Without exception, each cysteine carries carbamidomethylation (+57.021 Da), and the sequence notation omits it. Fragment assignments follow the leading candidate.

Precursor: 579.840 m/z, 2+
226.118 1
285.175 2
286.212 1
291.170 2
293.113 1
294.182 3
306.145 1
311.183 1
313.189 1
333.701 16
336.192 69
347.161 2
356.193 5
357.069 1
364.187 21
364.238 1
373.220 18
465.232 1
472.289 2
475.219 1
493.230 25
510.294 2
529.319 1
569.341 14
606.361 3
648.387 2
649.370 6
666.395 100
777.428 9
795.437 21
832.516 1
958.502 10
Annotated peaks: y(5) = 648.39 | y(7) = 832.52 | y(9)++ = 529.32
Peptide candidates:
1) TPQLAKTISK(lac) (prob. 40%)
Precursor neutral mass: 1157.665 Da

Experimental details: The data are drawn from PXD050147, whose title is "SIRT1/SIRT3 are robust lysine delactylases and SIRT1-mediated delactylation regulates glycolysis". Origin (species): Homo sapiens. Experimental condition: strain: HepG2; material: cells; health: hepatoblastoma; genotype: wild type; extract: lysine lactylation peptide enrichment (pan anti-Kla). The protease used was trypsin. Fragmentation by HCD; spectra measured on Q Exactive HF.